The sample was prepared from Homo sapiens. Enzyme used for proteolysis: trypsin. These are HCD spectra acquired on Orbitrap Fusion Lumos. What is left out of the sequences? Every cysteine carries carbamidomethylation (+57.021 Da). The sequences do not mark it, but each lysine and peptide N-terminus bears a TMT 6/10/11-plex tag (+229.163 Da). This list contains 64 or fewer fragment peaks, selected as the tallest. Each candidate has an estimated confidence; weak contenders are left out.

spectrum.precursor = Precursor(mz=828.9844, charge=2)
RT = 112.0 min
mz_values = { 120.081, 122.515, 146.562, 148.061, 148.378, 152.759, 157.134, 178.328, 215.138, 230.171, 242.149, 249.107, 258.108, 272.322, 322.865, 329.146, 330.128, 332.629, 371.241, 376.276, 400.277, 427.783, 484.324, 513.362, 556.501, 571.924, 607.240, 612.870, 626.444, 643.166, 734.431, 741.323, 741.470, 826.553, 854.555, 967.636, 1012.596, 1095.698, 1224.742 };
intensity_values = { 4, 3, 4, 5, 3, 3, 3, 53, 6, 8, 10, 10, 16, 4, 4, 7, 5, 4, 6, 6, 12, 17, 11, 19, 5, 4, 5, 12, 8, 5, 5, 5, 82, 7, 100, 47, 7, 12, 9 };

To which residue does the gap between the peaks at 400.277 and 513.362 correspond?
Delta = 113.085; match: leucine or isoleucine (L/I) (residue mass 113.084).

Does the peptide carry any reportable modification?
Nope.

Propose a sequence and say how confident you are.
AVILDLLQEALTE
Posterior probability: 99%
Runners-up: none close

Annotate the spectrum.
148.061 = y1, 215.138 = int(LT), 230.171 = tag ion, 242.149 = int(LQ), 249.107 = y2, 258.108 = int(QE), 329.146 = int(QEA), 400.277 = b2, 513.362 = b3, 626.444 = b4, 741.470 = b5, 854.555 = b6, 967.636 = b7, 1095.698 = b8, 1224.742 = b9

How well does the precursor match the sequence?
From the calculated m/z, 828.9847, an error of -0.4 ppm follows.

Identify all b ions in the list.
b2, b3, b4, b5, b6, b7, b8 and b9.

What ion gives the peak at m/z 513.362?
m/z 513.362: b3, the first 3 residues (AVI), charge 1+.